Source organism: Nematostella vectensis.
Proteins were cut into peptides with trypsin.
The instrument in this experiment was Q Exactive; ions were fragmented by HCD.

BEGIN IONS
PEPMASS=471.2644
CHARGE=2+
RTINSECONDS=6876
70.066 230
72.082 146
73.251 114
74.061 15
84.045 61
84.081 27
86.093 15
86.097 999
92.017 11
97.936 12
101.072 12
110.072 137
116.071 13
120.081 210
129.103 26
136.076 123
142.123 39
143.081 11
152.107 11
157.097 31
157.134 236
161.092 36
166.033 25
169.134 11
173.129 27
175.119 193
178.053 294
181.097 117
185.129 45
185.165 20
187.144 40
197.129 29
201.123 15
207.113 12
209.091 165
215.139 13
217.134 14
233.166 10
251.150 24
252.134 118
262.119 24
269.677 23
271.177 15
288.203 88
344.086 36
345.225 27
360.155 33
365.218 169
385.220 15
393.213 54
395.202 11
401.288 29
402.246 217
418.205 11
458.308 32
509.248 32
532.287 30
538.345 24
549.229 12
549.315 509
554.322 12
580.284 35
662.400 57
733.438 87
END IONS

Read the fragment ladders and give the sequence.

The neutral mass of the precursor (m/z 471.2644, 2+) is 940.514 Da.

y-ion ladder, read starting at the C-terminus, from H2O plus a proton (19.018):
y1 175.119: +156.101 = R
y2 288.203: +113.084 = L/I
y3 402.246: +114.043 = N
y4 549.315: +147.069 = F
y5 662.400: +113.085 = L/I
y6 733.438: +71.038 = A
Gap from the last y ion to MH+: 208.08 = perhaps A + H (order unknown)

b series (read from the N-terminus; start 1.007, a proton):
b2 209.091: +208.084 = perhaps A + H (order unknown)
b4 393.213: +184.122 = perhaps A + L/I (order unknown)

The steps fix <gap 208.084>ALFNLR, where a mass stands for residues that they leave open. Leu and Ile weigh the same, so both are written L.

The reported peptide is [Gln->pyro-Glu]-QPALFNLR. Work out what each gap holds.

Gap 208.084 -> [Gln->pyro-Glu]-QP (208.085)
Calculated mass 940.513 Da; observed 940.514 Da.

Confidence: high
Peak labels: y_1 (175.119); y_2 (288.203); y_3 (402.246); y_4 (549.315); y_5 (662.400); y_6 (733.438); b_2 (209.091); b_4 (393.213); y_2-NH3 (271.177); y_3-NH3 (385.220); y_4-NH3 (532.287); b_3-H2O (262.119); a_1 (84.045); a_2 (181.097); a_3 (252.134); a_4 (365.218); int(AL-CO) (157.134); int(AL) (185.129); imm. P (70.066); imm. L/I (86.097); imm. Q (101.072); imm. F (120.081)